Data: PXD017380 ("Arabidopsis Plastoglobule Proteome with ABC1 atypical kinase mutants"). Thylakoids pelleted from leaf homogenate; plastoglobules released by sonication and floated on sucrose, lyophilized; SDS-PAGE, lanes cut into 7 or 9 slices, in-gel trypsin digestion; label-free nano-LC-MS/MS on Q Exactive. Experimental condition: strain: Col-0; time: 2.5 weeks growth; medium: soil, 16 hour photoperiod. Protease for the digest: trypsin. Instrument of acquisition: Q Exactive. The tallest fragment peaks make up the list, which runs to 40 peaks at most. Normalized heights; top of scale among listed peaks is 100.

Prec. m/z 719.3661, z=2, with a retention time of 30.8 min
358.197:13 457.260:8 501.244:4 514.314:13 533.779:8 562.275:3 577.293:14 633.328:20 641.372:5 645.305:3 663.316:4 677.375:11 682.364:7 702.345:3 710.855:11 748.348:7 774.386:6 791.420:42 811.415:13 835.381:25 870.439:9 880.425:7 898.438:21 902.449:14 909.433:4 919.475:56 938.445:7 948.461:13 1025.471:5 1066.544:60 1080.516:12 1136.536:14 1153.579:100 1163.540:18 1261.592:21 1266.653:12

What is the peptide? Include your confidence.
1. GNLSFQNYRPNK (confidence 99%)

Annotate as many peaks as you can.
501.244,b5-18
514.314,y4
533.779,y8^2+
562.275,QNYR internal
577.293,y9^2+
677.375,y5
710.855,prec-17^2+
774.386,y6-17
791.420,y6
902.449,y7-17
919.475,y7
1066.544,y8
1080.516,b9
1136.536,y9-17
1153.579,y9
1266.653,y10

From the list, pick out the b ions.
b9.

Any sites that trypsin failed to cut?
No.

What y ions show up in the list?
y4, y5, y6, y7, y8, y9 and y10.